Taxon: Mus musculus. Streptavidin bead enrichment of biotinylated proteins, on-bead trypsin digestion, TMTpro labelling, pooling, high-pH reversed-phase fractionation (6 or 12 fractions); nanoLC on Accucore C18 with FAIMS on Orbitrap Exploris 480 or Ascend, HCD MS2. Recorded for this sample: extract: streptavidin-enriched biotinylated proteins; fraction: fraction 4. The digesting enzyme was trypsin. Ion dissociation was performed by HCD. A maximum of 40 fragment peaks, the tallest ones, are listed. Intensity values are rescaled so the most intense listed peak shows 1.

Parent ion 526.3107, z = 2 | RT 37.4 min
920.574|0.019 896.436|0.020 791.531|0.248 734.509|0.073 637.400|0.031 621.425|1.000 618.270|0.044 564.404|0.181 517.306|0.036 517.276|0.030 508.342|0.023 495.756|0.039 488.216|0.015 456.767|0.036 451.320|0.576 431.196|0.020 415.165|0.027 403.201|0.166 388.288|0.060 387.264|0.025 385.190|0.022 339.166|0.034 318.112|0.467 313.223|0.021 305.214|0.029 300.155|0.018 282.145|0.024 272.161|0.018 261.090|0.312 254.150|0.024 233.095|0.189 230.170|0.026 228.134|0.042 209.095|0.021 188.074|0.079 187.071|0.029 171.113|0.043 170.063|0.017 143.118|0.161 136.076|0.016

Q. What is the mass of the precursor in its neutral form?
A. 1050.607 Da. Working: subtract the proton mass 1.00728 from the m/z, then multiply by 2.

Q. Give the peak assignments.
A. 451.320: y1+, 564.404: y2+, 621.425: y3+, 734.509: y4+, 791.531: y5+, 920.574: y6+, 261.090: b2+, 318.112: b3+, 431.196: b4+, 488.216: b5+, 233.095: a2+, 403.201: a4+, 517.306: precursor-H2O++, 143.118: internal-GI-CO, 171.113: internal-GI, 187.071: internal-EG, 228.134: internal-GIG, 282.145: internal-EGI-H2O, 300.155: internal-EGI, 305.214: cleaved tag

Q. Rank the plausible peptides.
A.
1. MEGIGLK(tmtpro) (prob. 99%)